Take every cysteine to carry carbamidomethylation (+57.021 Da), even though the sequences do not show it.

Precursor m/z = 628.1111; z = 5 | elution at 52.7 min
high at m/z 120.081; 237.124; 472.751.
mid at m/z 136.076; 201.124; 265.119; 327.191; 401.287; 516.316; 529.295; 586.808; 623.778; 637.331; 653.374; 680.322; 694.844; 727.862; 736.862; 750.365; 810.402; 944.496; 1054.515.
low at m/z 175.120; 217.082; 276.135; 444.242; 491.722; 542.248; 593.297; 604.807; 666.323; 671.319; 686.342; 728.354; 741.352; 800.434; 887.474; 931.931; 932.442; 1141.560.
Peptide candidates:
1. TYTETVNHHYLLFQDTDLGSFHDLLR selected as M+1 (probable)
Modified residues: none | Formula: C142H207N37O44 | Share of listed intensity explained: 86% | Protein: General transcription factor 3C polypeptide 2 (GTF3C2, Q8WUA4) | Protein's organism: Homo sapiens
Annotation:
* 120.081 = imm F
* 136.076 = imm Y
* 175.120 = y1
* 201.124 = int(TV)
* 217.082 = int(DT)
* 237.124 = a2
* 265.119 = b2
* 276.135 = int(FQ)
* 327.191 = y5++
* 401.287 = y3
* 444.242 = y7++
* 472.751 = y8++
* 516.316 = y4
* 529.295 = y9++
* 542.248 = b9++
* 586.808 = y10++
* 623.778 = b10++
* 637.331 = y11++
* 653.374 = y5
* 671.319 = b11-H2O++
* 680.322 = b11++
* 694.844 = y12++
* 727.862 = b12-H2O++
* 728.354 = b12-NH3++
* 736.862 = b12++
* 800.434 = y6
* 810.402 = b13++
* 887.474 = y7
* 931.931 = b15++
* 944.496 = y8

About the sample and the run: This sample is of Homo sapiens origin. The peptides come from proteins digested with trypsin. Fragmentation: HCD.